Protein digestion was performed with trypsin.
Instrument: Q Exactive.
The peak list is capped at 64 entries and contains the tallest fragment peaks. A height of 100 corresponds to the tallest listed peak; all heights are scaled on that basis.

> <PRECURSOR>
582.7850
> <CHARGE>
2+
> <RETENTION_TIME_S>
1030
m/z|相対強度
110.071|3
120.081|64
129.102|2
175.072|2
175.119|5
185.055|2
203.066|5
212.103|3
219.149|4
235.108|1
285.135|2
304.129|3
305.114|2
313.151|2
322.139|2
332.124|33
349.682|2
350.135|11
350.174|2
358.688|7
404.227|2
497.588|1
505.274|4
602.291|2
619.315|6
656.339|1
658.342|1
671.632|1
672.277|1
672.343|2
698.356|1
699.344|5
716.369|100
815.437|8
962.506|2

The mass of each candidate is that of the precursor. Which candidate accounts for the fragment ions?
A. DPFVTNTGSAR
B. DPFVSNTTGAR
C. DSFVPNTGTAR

C, which is DSFVPNTGTAR. A count of matched b and y ions gives 1 for A, 4 for B and 10 for C.

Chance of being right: 99%
Matched peaks:
immonium F 120.081
a2 175.072
y1 175.119
b2-H2O 185.055
b2 203.066
PN internal 212.103
SF internal 235.108
PNT internal 313.151
a3 322.139
b3-H2O 332.124
y7-H2O^2+ 349.682
b3 350.135
y7-NH3^2+ 350.174
y7^2+ 358.688
y4 404.227
y5 505.274
y6-NH3 602.291
y6 619.315
y7-H2O 698.356
y7-NH3 699.344
y7 716.369
y8 815.437
y9 962.506